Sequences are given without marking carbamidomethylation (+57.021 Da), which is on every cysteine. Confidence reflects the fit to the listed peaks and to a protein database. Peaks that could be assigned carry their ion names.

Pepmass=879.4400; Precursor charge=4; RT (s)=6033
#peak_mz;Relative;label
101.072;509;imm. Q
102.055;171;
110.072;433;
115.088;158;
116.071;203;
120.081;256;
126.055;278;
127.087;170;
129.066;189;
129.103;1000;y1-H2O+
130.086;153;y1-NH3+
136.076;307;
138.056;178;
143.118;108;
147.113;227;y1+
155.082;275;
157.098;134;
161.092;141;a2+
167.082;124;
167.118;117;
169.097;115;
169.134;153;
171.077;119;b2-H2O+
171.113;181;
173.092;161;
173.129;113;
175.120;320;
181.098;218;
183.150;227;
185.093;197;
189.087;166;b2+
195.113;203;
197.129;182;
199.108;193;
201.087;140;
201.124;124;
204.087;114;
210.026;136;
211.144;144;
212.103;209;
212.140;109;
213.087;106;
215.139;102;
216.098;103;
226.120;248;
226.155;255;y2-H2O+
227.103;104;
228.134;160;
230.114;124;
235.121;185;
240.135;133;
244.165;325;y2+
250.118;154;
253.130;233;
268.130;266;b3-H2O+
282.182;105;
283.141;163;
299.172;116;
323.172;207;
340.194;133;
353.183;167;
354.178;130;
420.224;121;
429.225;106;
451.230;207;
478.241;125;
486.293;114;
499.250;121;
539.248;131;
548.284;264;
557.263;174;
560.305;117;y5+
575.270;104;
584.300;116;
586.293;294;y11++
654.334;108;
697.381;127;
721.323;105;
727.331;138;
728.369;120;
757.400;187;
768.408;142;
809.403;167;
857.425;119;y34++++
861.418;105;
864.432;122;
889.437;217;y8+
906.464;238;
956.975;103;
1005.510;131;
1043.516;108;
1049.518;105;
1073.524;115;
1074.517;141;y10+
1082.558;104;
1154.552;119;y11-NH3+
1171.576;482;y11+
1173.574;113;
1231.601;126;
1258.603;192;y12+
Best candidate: STPSTSTTPTATQPTSLGQLAVQSPGQSNQTTNPK via the M+1 peak
Chance of being right: 0.60

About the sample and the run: Sample origin: Homo sapiens. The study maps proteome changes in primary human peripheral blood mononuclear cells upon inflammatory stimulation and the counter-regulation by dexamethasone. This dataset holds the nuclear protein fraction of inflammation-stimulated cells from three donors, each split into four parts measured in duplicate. Sample details: material: peripheral blood mononuclear cells; treatment: inflammatory stimulation; extract: nuclear proteins; method: Q Exactive LC-MS/MS. Digestion of the proteins employed trypsin. Fragmented using HCD.